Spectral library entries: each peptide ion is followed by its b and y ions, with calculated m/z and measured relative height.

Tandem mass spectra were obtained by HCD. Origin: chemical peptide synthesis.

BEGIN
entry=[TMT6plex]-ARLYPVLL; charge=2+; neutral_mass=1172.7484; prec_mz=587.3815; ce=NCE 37
|Product m/z|Abund|annotation|
|:-:|:-:|:-:|
|132.102|80|y1|
|245.186|250|y2|
|301.207|20|b1|
|344.254|20|y3|
|367.232|210|b4^2|
|415.758|789|b5^2|
|441.307|60|y4|
|465.292|999|b6^2|
|521.834|559|b7^2|
|570.393|30|b3|
|733.456|120|b4|
|830.509|30|b5|
|873.556|20|y7|
|929.577|300|b6|
|1042.661|50|b7|
END

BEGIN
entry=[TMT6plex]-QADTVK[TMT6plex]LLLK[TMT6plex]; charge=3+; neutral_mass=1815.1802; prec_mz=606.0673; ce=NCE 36
|Product m/z|Abund|annotation|
|:-:|:-:|:-:|
|358.229|529|b1|
|376.276|669|y1|
|429.266|160|b2|
|489.360|519|y2|
|536.897|300|y5^2|
|544.293|949|b3|
|551.337|619|b6^2|
|586.431|130|y6^2|
|602.444|340|y3|
|607.879|430|b7^2|
|636.955|999|y7^2|
|645.341|130|b4|
|664.421|480|b8^2|
|694.468|150|y8^2|
|715.528|250|y4|
|720.963|250|b9^2|
|729.987|490|y9^2|
|744.409|120|b5|
|1072.786|50|y5|
|1214.751|20|b7|
|1327.835|10|b8|
END

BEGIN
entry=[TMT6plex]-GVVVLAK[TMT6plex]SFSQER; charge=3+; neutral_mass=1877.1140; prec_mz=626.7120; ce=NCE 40
|Product m/z|Abund|annotation|
|:-:|:-:|:-:|
|175.119|999|y1|
|287.192|450|b1|
|304.162|70|y2|
|386.260|729|b2|
|432.220|90|y3|
|485.328|929|b3|
|519.252|140|y4|
|555.809|70|y7^2|
|563.392|420|b7^2|
|584.397|839|b4|
|591.327|180|y8^2|
|606.908|310|b8^2|
|647.869|190|y9^2|
|666.321|130|y5|
|680.442|170|b9^2|
|723.958|230|b10^2|
|746.938|270|y11^2|
|753.353|350|y6|
|768.518|240|b6|
|787.987|150|b11^2|
|796.472|100|y12^2|
|852.508|350|b12^2|
|1110.610|150|y7|
|1181.648|260|y8|
|1294.732|270|y9|
|1393.800|160|y10|
|1492.869|90|y11|
END

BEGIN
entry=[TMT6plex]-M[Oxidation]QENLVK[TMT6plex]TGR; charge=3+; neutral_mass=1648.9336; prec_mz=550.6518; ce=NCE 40
|Product m/z|Abund|annotation|
|:-:|:-:|:-:|
|175.119|888|y1|
|232.140|222|y2|
|333.188|333|y3|
|345.727|111|y4^2|
|377.206|111|b1|
|395.261|222|y5^2|
|451.803|222|y6^2|
|505.264|111|b2|
|508.824|666|y7^2|
|573.346|333|y8^2|
|634.307|111|b3|
|637.375|999|y9^2|
|690.446|333|y4|
|748.350|222|b4|
|789.514|333|y5|
|902.598|111|y6|
|1016.641|111|y7|
|1145.684|111|y8|
END

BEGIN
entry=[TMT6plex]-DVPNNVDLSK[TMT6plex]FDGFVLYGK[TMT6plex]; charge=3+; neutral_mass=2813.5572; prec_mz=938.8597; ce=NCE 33
|Product m/z|Abund|annotation|
|:-:|:-:|:-:|
|345.197|999|b1|
|376.276|180|y1|
|433.297|320|y2|
|444.266|619|b2|
|541.318|40|b3|
|596.361|340|y3|
|655.361|80|b4|
|709.445|280|y4|
|769.404|120|b5|
|770.940|90|b10^2|
|808.513|130|y5|
|816.482|40|y10^2|
|844.475|50|b11^2|
|859.998|80|y11^2|
|868.473|70|b6|
|901.988|320|b12^2|
|916.540|260|y12^2|
|930.499|80|b13^2|
|955.581|50|y6|
|974.053|80|y13^2|
|983.500|280|b7|
|1004.033|150|b14^2|
|1012.603|420|y7|
|1023.587|40|y14^2|
|1053.567|90|b15^2|
|1080.609|50|y15^2|
|1096.584|70|b8|
|1110.109|60|b16^2|
|1127.630|100|y8|
|1137.630|30|y16^2|
|1183.616|40|b9|
|1186.157|320|y17^2|
|1191.641|30|b17^2|
|1220.152|10|b18^2|
|1235.691|60|y18^2|
|1274.698|120|y9|
|1631.956|10|y10|
|1718.988|40|y11|
END

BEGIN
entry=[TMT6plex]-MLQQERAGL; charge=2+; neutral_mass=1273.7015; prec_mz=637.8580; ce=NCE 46
|Product m/z|Abund|annotation|
|:-:|:-:|:-:|
|132.102|180|y1|
|189.123|210|y2|
|260.160|40|y3|
|361.211|999|b1|
|416.262|250|y4|
|474.295|819|b2|
|508.281|40|b6^2|
|545.304|60|y5|
|602.353|559|b3|
|673.363|60|y6|
|730.412|160|b4|
|801.421|120|y7|
|859.455|100|b5|
|914.505|80|y8|
END

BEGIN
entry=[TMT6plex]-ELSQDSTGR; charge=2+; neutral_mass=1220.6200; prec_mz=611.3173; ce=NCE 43
|Product m/z|Abund|annotation|
|:-:|:-:|:-:|
|175.119|719|y1|
|232.140|70|y2|
|333.188|90|y3|
|359.213|490|b1|
|420.220|999|y4|
|472.297|290|b2|
|535.247|70|y5|
|559.329|190|b3|
|687.387|90|b4|
|750.338|150|y7|
|802.414|549|b5|
|863.422|300|y8|
|889.446|110|b6|
END

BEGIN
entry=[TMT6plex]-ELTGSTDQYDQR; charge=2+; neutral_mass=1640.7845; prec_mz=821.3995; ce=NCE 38
|Product m/z|Abund|annotation|
|:-:|:-:|:-:|
|175.119|120|y1|
|303.178|999|y2|
|359.213|300|b1|
|418.204|20|y3|
|472.297|120|b2|
|573.345|70|b3|
|581.268|10|y4|
|630.366|40|b4|
|709.326|150|y5|
|717.398|40|b5|
|818.446|20|b6|
|933.473|110|b7|
|1061.531|30|b8|
|1069.454|20|y9|
|1170.502|30|y10|
|1224.595|10|b9|
|1283.586|30|y11|
|1339.621|60|b10|
END

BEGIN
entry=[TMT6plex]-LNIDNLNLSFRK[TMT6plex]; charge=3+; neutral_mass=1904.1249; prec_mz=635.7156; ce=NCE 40
|Product m/z|Abund|annotation|
|:-:|:-:|:-:|
|340.226|70|y3^2|
|343.254|440|b1|
|376.276|659|y1|
|383.742|50|y4^2|
|440.284|70|y5^2|
|457.297|719|b2|
|497.306|40|y6^2|
|553.848|70|y7^2|
|570.381|290|b3|
|610.869|749|y8^2|
|668.383|190|y9^2|
|679.445|60|y3|
|685.408|999|b4|
|724.925|110|y10^2|
|765.435|70|b11^2|
|766.477|150|y4|
|781.946|340|y11^2|
|799.451|969|b5|
|879.561|100|y5|
|912.535|250|b6|
|993.604|220|y6|
|1026.578|300|b7|
|1106.688|90|y7|
|1139.662|50|b8|
|1220.731|170|y8|
|1226.694|40|b9|
|1335.758|240|y9|
|1448.842|70|y10|
|1562.885|50|y11|
END

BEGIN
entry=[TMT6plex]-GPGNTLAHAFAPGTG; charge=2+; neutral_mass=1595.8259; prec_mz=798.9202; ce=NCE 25
|Product m/z|Abund|annotation|
|:-:|:-:|:-:|
|331.161|310|y4|
|402.198|90|y5|
|489.272|150|b8^2|
|524.790|280|b9^2|
|549.267|10|y6|
|598.325|420|b10^2|
|633.843|999|b11^2|
|682.370|20|b12^2|
|710.880|40|b13^2|
|757.363|20|y8|
|761.404|50|b14^2|
|769.441|30|b6|
|840.478|80|b7|
|977.537|50|b8|
|1048.574|40|b9|
|1195.642|60|b10|
|1266.679|140|b11|
END

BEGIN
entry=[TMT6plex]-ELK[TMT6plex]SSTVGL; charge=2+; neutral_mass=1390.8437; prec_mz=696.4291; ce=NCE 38
|Product m/z|Abund|annotation|
|:-:|:-:|:-:|
|132.102|30|y1|
|189.123|70|y2|
|288.192|30|y3|
|359.213|360|b1|
|458.797|120|b4^2|
|472.297|120|b2|
|502.313|380|b5^2|
|517.326|10|y8^2|
|552.837|999|b6^2|
|602.371|450|b7^2|
|630.882|290|b8^2|
|829.555|20|b3|
|920.561|60|y7|
|1003.619|20|b5|
|1033.646|60|y8|
|1104.667|30|b6|
END

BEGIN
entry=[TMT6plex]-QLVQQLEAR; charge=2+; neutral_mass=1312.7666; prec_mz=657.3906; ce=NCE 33
|Product m/z|Abund|annotation|
|:-:|:-:|:-:|
|175.119|350|y1|
|246.156|999|y2|
|358.229|500|b1|
|375.199|40|y3|
|471.313|290|b2|
|488.283|50|y4|
|570.381|330|b3|
|616.341|60|y5|
|698.440|220|b4|
|744.400|140|y6|
|826.498|210|b5|
|843.468|150|y7|
|939.582|100|b6|
|956.552|230|y8|
|1068.625|290|b7|
|1139.662|60|b8|
END